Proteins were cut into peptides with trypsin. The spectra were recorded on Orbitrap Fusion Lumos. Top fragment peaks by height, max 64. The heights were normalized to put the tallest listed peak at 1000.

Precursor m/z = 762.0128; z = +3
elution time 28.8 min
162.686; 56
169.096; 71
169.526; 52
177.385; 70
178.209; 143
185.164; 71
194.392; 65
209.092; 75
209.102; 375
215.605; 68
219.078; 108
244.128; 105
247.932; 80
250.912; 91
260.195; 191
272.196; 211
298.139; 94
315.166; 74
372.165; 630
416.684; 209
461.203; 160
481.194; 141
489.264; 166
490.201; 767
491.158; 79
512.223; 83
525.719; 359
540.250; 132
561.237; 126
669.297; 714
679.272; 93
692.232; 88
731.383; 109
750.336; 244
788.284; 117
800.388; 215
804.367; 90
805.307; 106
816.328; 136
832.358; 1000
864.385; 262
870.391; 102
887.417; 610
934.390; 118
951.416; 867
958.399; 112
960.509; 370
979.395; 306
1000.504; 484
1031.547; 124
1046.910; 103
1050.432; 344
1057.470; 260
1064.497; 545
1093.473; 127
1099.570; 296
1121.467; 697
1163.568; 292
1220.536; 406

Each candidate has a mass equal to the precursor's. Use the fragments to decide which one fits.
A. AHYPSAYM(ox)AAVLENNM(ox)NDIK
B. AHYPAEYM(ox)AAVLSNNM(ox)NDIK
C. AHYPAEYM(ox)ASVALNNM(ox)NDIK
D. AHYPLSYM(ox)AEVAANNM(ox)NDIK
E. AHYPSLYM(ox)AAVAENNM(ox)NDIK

The peptide is AHYPAEYM(ox)AAVLSNNM(ox)NDIK (B). Ion types: b and y; matched: 6 for A, 20 for B, 14 for C, 6 for D and 6 for E.

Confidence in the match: secure, 99%
Assignments: int(PA) = 169.096, b2 = 209.102, int(M(ox)A) = 219.078, y2 = 260.195, int(PAE) = 298.139, int(LSN) = 315.166, b3 = 372.165, b7++ = 416.684, int(YPAE) = 461.203, b8-H2O++ = 481.194, y4 = 489.264, b8++ = 490.201, b9++ = 525.719, b5 = 540.250, b10++ = 561.237, b6 = 669.297, int(PAEYM(ox)A) = 679.272, y6 = 750.336, y7-CH4SO = 800.388, a7 = 804.367, b7 = 832.358, y7 = 864.385, y8-CH4SO = 887.417, y8-NH3 = 934.390, y8 = 951.416, b8 = 979.395, y9-CH4SO = 1000.504, b9 = 1050.432, b10-CH4SO = 1057.470, y9 = 1064.497, a10 = 1093.473, y10-CH4SO = 1099.570, b10 = 1121.467, y10 = 1163.568, b11 = 1220.536